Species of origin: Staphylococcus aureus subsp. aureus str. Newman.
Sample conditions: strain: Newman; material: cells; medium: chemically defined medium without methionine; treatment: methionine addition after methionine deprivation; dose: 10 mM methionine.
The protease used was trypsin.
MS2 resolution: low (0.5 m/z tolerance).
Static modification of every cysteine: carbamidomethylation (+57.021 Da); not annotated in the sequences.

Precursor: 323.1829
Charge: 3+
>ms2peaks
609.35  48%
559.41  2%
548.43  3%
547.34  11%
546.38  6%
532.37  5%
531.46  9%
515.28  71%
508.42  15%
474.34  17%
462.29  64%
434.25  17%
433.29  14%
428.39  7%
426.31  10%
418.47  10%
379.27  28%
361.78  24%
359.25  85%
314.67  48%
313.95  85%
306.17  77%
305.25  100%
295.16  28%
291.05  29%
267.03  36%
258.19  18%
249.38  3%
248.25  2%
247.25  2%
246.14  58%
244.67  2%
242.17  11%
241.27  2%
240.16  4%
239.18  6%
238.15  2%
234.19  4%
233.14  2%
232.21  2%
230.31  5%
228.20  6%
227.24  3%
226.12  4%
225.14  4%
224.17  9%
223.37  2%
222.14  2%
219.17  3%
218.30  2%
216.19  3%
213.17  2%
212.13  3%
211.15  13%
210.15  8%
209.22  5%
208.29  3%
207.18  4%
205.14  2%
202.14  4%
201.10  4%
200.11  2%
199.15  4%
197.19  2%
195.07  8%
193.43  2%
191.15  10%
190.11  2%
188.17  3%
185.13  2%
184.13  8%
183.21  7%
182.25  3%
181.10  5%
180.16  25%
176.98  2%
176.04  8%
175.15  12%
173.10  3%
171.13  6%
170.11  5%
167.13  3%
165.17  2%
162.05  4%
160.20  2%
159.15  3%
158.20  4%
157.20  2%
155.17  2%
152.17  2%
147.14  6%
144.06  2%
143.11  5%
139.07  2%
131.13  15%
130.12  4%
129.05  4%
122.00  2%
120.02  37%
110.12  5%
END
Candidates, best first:
#1 KGEFFIAR (prob. 75%)
Observed mass: 966.527 Da
Peaks accounted for: imm F = 120.02; y1 = 175.15; y3 2+ = 180.16; y2 = 246.14; b5 2+ = 305.25; y3 = 359.25; b6 2+ = 361.78; b4 = 462.29; b5 = 609.35